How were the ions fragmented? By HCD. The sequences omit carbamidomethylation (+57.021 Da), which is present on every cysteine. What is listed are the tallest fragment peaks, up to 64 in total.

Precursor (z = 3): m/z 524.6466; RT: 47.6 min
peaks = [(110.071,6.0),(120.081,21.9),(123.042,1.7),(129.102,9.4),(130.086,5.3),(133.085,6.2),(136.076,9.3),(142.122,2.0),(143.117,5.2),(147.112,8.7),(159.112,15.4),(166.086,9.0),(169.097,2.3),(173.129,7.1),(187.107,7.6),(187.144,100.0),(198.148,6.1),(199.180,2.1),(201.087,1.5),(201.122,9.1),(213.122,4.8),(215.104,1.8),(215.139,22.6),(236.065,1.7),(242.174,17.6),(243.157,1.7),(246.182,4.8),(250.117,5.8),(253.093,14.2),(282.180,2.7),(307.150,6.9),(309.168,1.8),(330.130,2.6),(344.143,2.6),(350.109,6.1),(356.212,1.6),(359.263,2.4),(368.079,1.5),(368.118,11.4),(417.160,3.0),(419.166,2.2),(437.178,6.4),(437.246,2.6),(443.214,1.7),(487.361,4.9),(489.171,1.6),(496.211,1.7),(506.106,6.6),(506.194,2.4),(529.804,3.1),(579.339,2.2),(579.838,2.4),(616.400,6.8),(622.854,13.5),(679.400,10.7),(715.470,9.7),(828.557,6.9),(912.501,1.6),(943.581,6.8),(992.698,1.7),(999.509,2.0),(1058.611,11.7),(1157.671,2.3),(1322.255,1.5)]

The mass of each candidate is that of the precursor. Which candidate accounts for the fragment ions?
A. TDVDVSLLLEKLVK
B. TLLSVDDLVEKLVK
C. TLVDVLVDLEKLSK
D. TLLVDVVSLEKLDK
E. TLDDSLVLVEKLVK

B - TLLSVDDLVEKLVK. Series b and y, matched ions: 5 for A, 15 for B, 3 for C, 4 for D and 9 for E.

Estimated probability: 0.99
Peak labels: 187.144 [a2] | 215.139 [b2] | 159.112 [internal SV-CO] | 622.854 [y11(2+)] | 1058.611 [y9] | 679.400 [y12(2+)] | 715.470 [y6] | 129.102 [y1-H2O] | 201.122 [internal LS] | 147.112 [y1] | 187.107 [internal SV] | 173.129 [internal LS-CO] | 828.557 [y7] | 616.400 [y5] | 943.581 [y8] | 130.086 [y1-NH3] | 487.361 [y4] | 246.182 [y2] | 529.804 [y9(2+)] | 417.160 [internal SVDD] | 344.143 [internal DDL] | 330.130 [internal VDD] | 359.263 [y3] | 579.838 [y10(2+) iso1] | 169.097 [internal SV-H2O] | 1157.671 [y10] | 579.339 [y10(2+)] | 215.104 [internal VD] | 443.214 [internal VDDL]